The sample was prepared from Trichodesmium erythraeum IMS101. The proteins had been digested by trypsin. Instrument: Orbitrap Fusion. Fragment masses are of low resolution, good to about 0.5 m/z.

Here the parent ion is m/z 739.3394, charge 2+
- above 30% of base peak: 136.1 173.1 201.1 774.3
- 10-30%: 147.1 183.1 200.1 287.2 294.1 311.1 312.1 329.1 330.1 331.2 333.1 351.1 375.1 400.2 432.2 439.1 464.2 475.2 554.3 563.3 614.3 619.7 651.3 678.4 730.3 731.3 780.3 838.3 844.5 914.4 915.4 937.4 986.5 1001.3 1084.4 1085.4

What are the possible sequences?
- SIEFYC[+57.0215]DVLGM[+15.9949]K [0.99]

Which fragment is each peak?
y1 = 147.1; y2 = 294.1; y3 = 351.1; y4 = 464.2; y5 = 563.3; y6 = 678.4; y7 = 838.3; y8 = 1001.3; b2 = 201.1; b3 = 330.1; b7 = 915.4; y3-H2O = 333.1; b2-H2O = 183.1; a2 = 173.1; p-H2O(2+) = 730.3; immonium Y = 136.1

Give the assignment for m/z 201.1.
Peak at m/z 201.1, assigned b2: the first 2 residues (SI), charge 1+.

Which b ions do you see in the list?
b2, b3 and b7.

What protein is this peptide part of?
Lactoylglutathione lyase (Tery_3491, Q10YU3), residues 16 to 27.